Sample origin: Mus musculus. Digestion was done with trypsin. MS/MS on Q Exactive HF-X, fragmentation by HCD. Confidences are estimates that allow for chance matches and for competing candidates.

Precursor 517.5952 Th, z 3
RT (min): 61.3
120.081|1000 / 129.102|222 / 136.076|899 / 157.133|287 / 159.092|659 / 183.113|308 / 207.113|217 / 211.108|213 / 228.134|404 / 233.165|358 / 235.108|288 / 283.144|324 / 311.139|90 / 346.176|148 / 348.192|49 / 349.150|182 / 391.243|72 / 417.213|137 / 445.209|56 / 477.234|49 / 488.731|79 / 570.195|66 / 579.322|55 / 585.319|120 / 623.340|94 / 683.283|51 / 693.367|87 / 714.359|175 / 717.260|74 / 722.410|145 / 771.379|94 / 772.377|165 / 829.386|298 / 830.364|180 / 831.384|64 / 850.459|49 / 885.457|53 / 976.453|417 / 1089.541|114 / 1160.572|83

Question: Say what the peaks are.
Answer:
y5	585.319
y6	714.359
y7	829.386
y8	976.453
y8^2+	488.731
y9	1089.541
y10	1160.572
b2	228.134
y1-H2O	129.102
b2-NH3	211.108
b4-NH3	445.209
internal-YA-CO	207.113
internal-YA	235.108
internal-YAI	348.192
internal-NYA	349.150
imm(F)	120.081
imm(Y)	136.076

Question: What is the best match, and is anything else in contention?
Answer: LNYAIFDEGHMLK
How sure: 0.99